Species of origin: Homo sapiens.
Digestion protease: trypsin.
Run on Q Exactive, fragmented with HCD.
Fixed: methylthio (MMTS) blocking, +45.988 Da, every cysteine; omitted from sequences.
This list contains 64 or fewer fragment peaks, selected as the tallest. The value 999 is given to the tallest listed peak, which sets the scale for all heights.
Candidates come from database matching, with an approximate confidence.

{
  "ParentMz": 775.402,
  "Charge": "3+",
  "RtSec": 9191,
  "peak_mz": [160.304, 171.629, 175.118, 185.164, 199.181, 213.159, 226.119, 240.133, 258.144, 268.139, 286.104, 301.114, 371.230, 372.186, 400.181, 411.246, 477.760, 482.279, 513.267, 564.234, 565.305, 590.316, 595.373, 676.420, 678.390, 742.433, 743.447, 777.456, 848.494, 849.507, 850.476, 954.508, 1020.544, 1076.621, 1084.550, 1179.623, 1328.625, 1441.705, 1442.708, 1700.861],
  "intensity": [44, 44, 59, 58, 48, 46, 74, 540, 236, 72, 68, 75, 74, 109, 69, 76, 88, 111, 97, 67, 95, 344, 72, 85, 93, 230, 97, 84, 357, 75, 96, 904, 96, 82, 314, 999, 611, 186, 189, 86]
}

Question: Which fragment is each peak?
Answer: 175.12 -> y1+, 411.25 -> y3+, 482.28 -> y4+, 595.37 -> y5+, 742.43 -> y6+, 954.51 -> y8+, 477.76 -> y8++, 1179.62 -> y11+, 590.32 -> y11++, 1328.63 -> y12+, 1441.71 -> y13+, 258.14 -> b3+, 371.23 -> b4+, 240.13 -> b3-H2O+, 185.16 -> int(VL-CO), 213.16 -> int(VL), 226.12 -> int(PGA), 301.11 -> int(ADN), 400.18 -> int(ADNV), 1442.71 -> y13+ 13C

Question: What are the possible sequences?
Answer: GTVLLADNVICPGAPDFLAHVR - 0.99

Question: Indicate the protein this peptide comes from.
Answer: Catechol O-methyltransferase (COMT, P21964), residues 213 to 234.

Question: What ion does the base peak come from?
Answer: The m/z 1179.623 peak is y11+, meaning the last 11 residues (PGAPDFLAHVR), charge 1+.